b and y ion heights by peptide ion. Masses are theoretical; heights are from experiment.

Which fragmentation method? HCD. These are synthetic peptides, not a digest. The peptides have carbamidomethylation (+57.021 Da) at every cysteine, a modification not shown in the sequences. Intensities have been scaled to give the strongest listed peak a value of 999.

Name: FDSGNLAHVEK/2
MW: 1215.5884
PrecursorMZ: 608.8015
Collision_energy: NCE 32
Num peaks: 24
147.113 310 y1
263.103 729 b2
276.155 270 y2
350.135 140 b3
375.224 310 y3
405.727 50 y7²⁺
407.156 20 b4
421.693 30 b8²⁺
434.238 90 y8²⁺
471.227 10 b9²⁺
477.754 629 y9²⁺
512.283 539 y4
521.199 60 b5
535.267 460 y10²⁺
583.320 659 y5
634.283 50 b6
696.404 330 y6
705.320 60 b7
810.447 220 y7
842.379 170 b8
867.468 490 y8
941.448 120 b9
954.500 999 y9
1069.527 659 y10

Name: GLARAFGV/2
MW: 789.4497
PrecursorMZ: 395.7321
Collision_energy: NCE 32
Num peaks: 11
118.086 180 y1
171.113 90 b2
175.108 170 y2
322.176 20 y3
393.213 10 y4
398.251 120 b4
469.288 100 b5
549.314 100 y5
616.357 150 b6
620.352 999 y6
673.378 250 b7

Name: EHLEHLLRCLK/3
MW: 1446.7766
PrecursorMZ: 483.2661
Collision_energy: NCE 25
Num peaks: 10
147.113 64 y1
267.109 161 b2
380.193 64 b3
401.752 64 y6²⁺
470.281 193 y7²⁺
534.803 322 y8²⁺
591.345 999 y9²⁺
651.343 97 b10²⁺
659.874 32 y10²⁺
689.413 64 y5

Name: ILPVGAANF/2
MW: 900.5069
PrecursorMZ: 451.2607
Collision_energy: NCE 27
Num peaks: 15
166.086 999 y1
227.175 639 b2
280.129 210 y2
324.228 70 b3
351.166 90 y3
422.203 30 y4
423.297 30 b4
479.225 80 y5
480.318 70 b5
551.355 330 b6
578.293 30 y6
622.392 130 b7
675.346 959 y7
736.435 90 b8
788.430 30 y8

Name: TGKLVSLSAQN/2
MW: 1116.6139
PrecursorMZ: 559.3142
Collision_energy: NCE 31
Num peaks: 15
133.061 999 y1
159.076 82 b2
261.119 147 y2
287.171 65 b3
332.156 49 y3
393.740 33 b8²⁺
400.255 147 b4
419.188 49 y4
499.324 279 b5
586.356 82 b6
619.305 33 y6
699.440 131 b7
786.472 115 b8
857.509 115 b9
985.568 49 b10

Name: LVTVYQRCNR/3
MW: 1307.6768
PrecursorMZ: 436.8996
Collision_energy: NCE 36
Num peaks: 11
175.119 220 y1
213.160 110 b2
289.162 50 y2
303.150 20 y4²⁺
367.180 30 y5²⁺
448.711 190 y6²⁺
449.193 140 y3
498.246 170 y7²⁺
548.769 999 y8²⁺
598.304 270 y9²⁺
896.416 30 y6

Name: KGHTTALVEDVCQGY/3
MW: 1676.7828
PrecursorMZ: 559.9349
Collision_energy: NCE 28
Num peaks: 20
182.081 999 y1
239.103 649 y2
298.661 30 b6²⁺
323.183 20 b3
355.203 160 b7²⁺
367.161 110 y3
404.737 230 b8²⁺
469.259 160 b9²⁺
526.772 879 b10²⁺
527.192 70 y4
576.306 330 b11²⁺
596.315 100 b6
656.322 160 b12²⁺
709.399 280 b7
720.351 130 b13²⁺
748.862 260 b14²⁺
808.468 170 b8
1052.537 240 b10
1151.605 190 b11
1311.636 20 b12

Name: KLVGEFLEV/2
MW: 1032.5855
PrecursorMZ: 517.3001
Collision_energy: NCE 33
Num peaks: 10
118.086 749 y1
242.186 52 b2
247.129 114 y2
341.255 156 b3
360.213 31 y3
398.276 21 b4
527.319 323 b5
674.387 999 b6
787.471 687 b7
916.514 385 b8

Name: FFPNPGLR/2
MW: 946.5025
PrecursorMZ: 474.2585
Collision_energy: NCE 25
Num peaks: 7
295.144 170 b2
327.190 909 y6²⁺
400.724 60 y7²⁺
442.277 220 y4
556.320 50 y5
653.373 999 y6
800.441 10 y7

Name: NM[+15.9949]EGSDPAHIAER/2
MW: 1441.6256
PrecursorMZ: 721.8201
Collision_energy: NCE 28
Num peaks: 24
175.119 120 y1
262.086 360 b2
304.162 80 y2
375.199 250 y3
391.128 120 b3
397.219 70 y7²⁺
448.150 40 b4
488.283 170 y4
526.760 20 y10²⁺
535.182 20 b5
591.281 100 y11²⁺
625.342 130 y5
650.209 150 b6
664.799 140 y12²⁺
696.379 20 y6
793.432 999 y7
908.458 170 y8
955.357 70 b9
995.490 130 y9
1052.512 430 y10
1068.442 70 b10
1139.479 20 b11
1181.555 390 y11
1268.521 40 b12

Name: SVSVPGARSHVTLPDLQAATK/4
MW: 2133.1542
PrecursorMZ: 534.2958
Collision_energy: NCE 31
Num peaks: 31
147.113 130 y1
187.108 639 b2
248.160 90 y2
274.140 90 b3
319.198 90 y3
373.208 20 b4
390.235 170 y4
422.232 659 y8²⁺
478.774 80 y9²⁺
489.759 40 b10²⁺
518.293 120 y5
539.294 50 b11²⁺
582.316 100 b17³⁺
587.992 500 y17³⁺
589.817 40 b12²⁺
631.377 210 y6
646.359 30 b13²⁺
650.025 20 y19³⁺
746.404 160 y7
752.399 60 b15²⁺
804.447 20 y15²⁺
808.941 40 b16²⁺
832.958 90 y16²⁺
843.457 999 y8
872.971 90 b17²⁺
881.484 989 y17²⁺
956.541 110 y9
974.534 20 y19²⁺
978.512 10 b10
1057.589 150 y10
1077.580 30 b11

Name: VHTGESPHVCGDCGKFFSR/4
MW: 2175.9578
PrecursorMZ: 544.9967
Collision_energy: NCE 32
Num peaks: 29
175.119 60 y1
237.135 999 b2
262.151 70 y2
338.182 70 b3
371.206 40 y6²⁺
409.219 300 y3
423.199 60 b8²⁺
451.221 739 y7²⁺
490.552 210 y12³⁺
522.903 250 y13³⁺
537.245 160 y9²⁺
541.233 70 b15³⁺
551.914 160 y14³⁺
556.288 649 y4
611.278 40 b6
613.935 350 y16³⁺
617.261 390 y10²⁺
647.617 899 y17³⁺
666.795 320 y11²⁺
708.331 60 b7
735.324 250 y12²⁺
741.404 240 y6
747.298 50 b14²⁺
783.851 290 y13²⁺
827.367 190 y14²⁺
901.435 80 y7
920.399 200 y16²⁺
1073.483 50 y9
1233.514 130 y10